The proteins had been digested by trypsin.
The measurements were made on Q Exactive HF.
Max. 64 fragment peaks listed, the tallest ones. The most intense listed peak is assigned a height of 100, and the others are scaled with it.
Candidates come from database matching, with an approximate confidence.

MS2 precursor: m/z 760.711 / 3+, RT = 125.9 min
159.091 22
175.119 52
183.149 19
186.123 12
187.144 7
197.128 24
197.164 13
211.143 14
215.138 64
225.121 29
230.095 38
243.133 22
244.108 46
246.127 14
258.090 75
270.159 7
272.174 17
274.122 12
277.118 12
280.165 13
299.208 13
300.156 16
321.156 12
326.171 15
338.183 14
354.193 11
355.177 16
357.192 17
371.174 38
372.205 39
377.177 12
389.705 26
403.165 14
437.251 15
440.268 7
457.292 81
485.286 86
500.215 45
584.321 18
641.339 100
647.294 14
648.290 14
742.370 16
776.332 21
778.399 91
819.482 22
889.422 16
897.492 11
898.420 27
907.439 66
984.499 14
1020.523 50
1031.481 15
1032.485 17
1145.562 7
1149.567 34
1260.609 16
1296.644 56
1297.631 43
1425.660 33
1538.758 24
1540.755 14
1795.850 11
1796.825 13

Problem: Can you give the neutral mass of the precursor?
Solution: 2279.111 Da, i.e. (m/z − 1.00728) × 3.

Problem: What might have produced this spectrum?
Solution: KGWIPC(cam)LEFELEHGFVYR
Match probability: 99%

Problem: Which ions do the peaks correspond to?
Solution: 159.091 -> immonium W, 175.119 -> y1, 183.149 -> int IP-28, 186.123 -> b2, 211.143 -> int IP, 215.138 -> int LE-28, 225.121 -> int LE-18, 230.095 -> int PC(cam)-28, 243.133 -> int LE, 244.108 -> int GW, 246.127 -> int C(cam)L-28, 258.090 -> int PC(cam), 274.122 -> int C(cam)L, 277.118 -> int EF, 321.156 -> y2-17, 338.183 -> y2, 354.193 -> b3-18, 355.177 -> b3-17, 357.192 -> int GWI, 371.174 -> int IPC(cam), 372.205 -> b3, 389.705 -> y6^2, 403.165 -> int C(cam)LE, 437.251 -> y3, 457.292 -> a4, 485.286 -> b4, 500.215 -> int PC(cam)LE, 584.321 -> y4, 641.339 -> y5, 742.370 -> b6, 776.332 -> int PC(cam)LEFE, 778.399 -> y6, 889.422 -> y7-18, 898.420 -> y14^2, 907.439 -> y7, 984.499 -> b8, 1020.523 -> y8, 1149.567 -> y9, 1260.609 -> b10, 1296.644 -> y10, 1425.660 -> y11, 1538.758 -> y12, 1795.850 -> y14

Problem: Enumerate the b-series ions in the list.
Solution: b2, b3, b4, b6, b8 and b10.

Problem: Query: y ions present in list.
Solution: y1, y2, y3, y4, y5, y6, y7, y8, y9, y10, y11, y12 and y14.